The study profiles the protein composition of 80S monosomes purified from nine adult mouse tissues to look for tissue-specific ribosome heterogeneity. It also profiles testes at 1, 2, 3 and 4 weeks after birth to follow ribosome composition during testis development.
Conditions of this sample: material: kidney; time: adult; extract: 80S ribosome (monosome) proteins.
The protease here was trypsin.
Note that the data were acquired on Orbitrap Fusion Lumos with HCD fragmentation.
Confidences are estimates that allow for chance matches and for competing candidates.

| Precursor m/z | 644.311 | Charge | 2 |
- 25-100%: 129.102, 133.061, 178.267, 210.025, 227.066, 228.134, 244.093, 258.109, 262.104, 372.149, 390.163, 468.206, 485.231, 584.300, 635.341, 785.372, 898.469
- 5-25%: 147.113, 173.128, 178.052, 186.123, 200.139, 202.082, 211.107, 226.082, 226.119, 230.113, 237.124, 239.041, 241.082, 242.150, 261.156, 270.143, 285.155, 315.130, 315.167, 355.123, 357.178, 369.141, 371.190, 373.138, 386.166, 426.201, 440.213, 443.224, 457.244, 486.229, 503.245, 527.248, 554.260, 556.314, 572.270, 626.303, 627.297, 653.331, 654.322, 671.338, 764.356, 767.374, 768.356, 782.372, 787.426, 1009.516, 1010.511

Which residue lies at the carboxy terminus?
The residue is asparagine (N).

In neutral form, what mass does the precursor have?
1286.607 Da, from (m/z − 1.00728) × 2.

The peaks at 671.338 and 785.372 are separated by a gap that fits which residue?
The spacing comes out at 114.034. That corresponds to asparagine (N), residue mass 114.043.

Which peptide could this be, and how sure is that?
#1 VQGEAVSNIQEN, probability 99%

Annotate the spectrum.
ion	m/z
y1	133.061
a2	200.139
SN internal	202.082
b2-NH3	211.107
b2	228.134
QE-CO internal	230.113
IQ internal	242.150
y2-H2O	244.093
QE internal	258.109
y2	262.104
b3	285.155
QGE internal	315.130
SNI internal	315.167
GEAV internal	357.178
IQE internal	371.190
y3-H2O	372.149
y3-NH3	373.138
QGEA internal	386.166
y3	390.163
SNIQ internal	443.224
a5	457.244
b5-NH3	468.206
b5	485.231
y4-NH3	486.229
y4	503.245
b6	584.300
b7-H2O	653.331
b7-NH3	654.322
b7	671.338
b8-H2O	767.374
b8-NH3	768.356
b8	785.372
b9	898.469